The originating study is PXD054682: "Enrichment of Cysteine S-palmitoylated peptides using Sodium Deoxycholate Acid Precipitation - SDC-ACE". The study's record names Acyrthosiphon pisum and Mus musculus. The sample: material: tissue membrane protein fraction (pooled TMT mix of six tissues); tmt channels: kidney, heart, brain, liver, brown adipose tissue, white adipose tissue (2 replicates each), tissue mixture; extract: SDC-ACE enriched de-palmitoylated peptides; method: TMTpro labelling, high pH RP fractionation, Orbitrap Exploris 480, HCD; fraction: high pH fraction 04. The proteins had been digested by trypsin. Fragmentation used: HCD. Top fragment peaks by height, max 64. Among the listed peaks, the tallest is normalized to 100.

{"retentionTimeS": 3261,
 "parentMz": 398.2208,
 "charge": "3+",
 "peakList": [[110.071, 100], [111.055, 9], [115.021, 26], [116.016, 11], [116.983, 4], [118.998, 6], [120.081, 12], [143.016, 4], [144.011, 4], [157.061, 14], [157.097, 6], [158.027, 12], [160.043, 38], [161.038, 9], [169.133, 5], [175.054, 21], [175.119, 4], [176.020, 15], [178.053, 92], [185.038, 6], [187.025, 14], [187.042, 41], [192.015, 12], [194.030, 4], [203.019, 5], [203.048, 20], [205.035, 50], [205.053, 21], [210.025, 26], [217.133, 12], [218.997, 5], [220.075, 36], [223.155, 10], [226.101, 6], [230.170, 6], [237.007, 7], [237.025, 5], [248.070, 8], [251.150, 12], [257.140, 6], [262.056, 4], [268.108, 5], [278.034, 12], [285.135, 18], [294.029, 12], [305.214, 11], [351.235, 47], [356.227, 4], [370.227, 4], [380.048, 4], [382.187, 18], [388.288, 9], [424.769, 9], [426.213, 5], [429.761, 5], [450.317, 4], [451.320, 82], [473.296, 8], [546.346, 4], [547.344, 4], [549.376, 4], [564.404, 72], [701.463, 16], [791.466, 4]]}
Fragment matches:
110.071	H immonium
451.320	y1
564.404	y2
351.235	y3^2+
220.075	a2
382.187	internal PFH
701.463	y3
120.081	F immonium
305.214	cleaved tag
424.769	y4^2+
473.296	y5^2+
248.070	b2
Proposed sequence: C(cam)SPFHLK(tmtpro)
Assignment confidence: near certain, 98%
Competing matches: none
PTMs: carbamidomethylation on C1 and a TMTpro tag on K7; Theoretical neutral mass: 1191.6395 Da; Precursor mass error: +0.9 ppm; Explained intensity: 39%; Source protein: Kynurenine 3-monooxygenase (Kmo, Q91WN4); Position in protein: 290-296; Organism: Mus musculus; Precursor neutral mass: 1191.641 Da; Residues the ladder does not order: C1-S2